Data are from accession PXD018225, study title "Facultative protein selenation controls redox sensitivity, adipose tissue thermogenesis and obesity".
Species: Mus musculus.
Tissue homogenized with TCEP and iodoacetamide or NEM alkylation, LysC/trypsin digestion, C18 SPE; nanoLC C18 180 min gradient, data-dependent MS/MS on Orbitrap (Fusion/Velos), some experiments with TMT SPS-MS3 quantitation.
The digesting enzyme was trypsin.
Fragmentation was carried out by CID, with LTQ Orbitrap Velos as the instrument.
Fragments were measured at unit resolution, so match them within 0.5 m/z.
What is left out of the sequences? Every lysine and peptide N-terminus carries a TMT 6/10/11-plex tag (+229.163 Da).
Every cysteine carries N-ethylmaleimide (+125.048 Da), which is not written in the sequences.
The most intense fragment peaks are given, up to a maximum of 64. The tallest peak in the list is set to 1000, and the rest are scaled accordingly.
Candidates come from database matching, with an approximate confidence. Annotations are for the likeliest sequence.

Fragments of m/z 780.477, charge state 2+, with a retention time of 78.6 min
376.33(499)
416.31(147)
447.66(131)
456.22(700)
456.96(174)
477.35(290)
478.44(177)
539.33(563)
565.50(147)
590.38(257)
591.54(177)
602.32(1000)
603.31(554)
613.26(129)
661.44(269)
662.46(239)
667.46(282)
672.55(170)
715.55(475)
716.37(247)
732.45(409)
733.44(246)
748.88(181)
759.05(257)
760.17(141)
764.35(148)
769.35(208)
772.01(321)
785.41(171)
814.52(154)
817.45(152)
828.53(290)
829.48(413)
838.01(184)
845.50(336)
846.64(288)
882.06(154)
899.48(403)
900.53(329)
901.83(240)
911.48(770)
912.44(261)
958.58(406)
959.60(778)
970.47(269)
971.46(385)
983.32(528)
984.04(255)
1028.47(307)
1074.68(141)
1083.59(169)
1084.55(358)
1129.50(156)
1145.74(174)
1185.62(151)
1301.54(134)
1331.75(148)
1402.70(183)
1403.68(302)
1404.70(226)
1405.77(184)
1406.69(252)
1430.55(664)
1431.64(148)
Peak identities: 376.33 = y1+ +K, 477.35 = y2+ +T, 590.38 = y3+ +L, 661.44 = y4+ +A, 732.45 = y5+ +A, 845.50 = y6+ +L, 958.58 = y7+ +I, 416.31 = b2+ +GE, 602.32 = b4+ +AD, 828.53 = b6+ +IL, 899.48 = b7+ +A, 970.47 = b8+ +A, 1083.59 = b9+ +L, 733.44 = y5+ 13C
Suggested sequence: GEADILAALTK (prob. 99%)
Mods: only the fixed ones
Chemical formula: C64[13C]8H124N14[15N]2O21
Calculated monoisotopic mass: 1558.9336 Da
Matched intensity: 26%
Backbone bonds with an ion: 8 of 10
Source protein: Tripartite motif-containing protein 26 (Trim26, Q99PN3)
Organism: Mus musculus